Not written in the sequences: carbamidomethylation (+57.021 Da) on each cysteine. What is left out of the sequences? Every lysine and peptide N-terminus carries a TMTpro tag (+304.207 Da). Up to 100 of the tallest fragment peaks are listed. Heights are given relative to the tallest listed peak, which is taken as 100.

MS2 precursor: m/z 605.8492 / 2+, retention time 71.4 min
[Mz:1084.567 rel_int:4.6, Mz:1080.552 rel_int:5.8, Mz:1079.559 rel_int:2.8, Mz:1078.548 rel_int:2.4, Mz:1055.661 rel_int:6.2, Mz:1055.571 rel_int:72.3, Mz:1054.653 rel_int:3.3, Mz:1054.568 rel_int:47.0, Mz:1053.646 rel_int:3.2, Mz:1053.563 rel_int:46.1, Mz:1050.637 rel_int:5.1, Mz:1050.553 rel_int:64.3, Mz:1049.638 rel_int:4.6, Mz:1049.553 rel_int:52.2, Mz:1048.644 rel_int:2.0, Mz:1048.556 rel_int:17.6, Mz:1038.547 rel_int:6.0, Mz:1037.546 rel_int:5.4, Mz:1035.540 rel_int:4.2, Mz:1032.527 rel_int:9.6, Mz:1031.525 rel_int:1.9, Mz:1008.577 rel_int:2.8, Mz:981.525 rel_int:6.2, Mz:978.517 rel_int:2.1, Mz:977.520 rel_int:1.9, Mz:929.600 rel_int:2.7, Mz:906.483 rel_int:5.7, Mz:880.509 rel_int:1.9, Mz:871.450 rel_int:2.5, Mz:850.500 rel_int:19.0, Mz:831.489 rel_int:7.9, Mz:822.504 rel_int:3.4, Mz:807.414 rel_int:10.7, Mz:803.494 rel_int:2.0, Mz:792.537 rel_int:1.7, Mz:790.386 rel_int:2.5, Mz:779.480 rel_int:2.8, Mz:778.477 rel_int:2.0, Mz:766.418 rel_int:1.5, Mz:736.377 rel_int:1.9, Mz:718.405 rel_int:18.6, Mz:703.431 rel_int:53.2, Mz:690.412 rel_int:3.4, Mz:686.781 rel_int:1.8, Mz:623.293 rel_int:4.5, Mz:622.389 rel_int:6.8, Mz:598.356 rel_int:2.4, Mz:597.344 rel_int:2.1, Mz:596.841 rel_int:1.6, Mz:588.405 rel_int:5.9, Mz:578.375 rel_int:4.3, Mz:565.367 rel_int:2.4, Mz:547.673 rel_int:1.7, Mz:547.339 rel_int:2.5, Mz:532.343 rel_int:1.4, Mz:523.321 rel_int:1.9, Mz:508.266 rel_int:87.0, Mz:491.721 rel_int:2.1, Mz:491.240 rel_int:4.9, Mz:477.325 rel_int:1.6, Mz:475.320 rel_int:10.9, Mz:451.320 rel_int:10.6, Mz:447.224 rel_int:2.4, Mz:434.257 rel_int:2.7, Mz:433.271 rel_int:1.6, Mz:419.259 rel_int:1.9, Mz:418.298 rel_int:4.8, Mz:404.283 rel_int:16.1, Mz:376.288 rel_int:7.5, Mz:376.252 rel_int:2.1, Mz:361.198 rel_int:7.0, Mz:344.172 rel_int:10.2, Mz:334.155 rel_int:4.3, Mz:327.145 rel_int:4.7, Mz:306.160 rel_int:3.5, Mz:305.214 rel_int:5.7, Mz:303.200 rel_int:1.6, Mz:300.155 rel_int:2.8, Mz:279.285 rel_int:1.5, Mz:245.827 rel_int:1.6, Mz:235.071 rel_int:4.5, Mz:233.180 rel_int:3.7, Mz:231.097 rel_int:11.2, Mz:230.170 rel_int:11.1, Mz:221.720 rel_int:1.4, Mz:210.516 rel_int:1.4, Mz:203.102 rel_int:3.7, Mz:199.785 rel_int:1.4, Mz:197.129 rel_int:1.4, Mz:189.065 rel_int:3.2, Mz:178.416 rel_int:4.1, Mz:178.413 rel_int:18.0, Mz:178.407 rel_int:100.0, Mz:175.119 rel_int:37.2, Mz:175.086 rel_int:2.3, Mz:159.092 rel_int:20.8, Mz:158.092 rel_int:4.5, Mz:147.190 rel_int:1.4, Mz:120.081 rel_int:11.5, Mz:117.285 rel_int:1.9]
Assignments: y1 +R (175.119), y2 +W (361.198), y3 +F (508.266), y4 +D (623.293), y5 +L (736.377), y6 +A (807.414), b1 +V (404.283), b2 +A (475.320), b3 +L (588.405), b4 +D (703.431), b5 +F (850.500), y1-NH3 (158.092), y2-NH3 (344.172), y3-NH3 (491.240), y6-NH3 (790.386), a1 (376.288), a5 (822.504), prec-H2O++ (596.841), int ALD (300.155), int ALDF (447.224), F immonium (120.081), W immonium (159.092), whole tag (305.214), prec-H2O++ M+1 (597.344)
Interpretation: VALDFWR
Estimated probability: 99%
Elemental formula: C52[13C]7H88N12[15N]2O13
Monoisotopic mass: 1209.6831 Da
Precursor mass error: +0.6 ppm
Intensity explained: 33%
Bonds covered: 6 of 6
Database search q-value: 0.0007
Cleavage: one end was not made by the enzyme
Residues the ladder does not order: none

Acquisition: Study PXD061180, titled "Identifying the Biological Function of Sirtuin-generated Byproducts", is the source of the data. The biological material was derived from Homo sapiens. Proteolysis: trypsin. Measured on Orbitrap Fusion Lumos (HCD).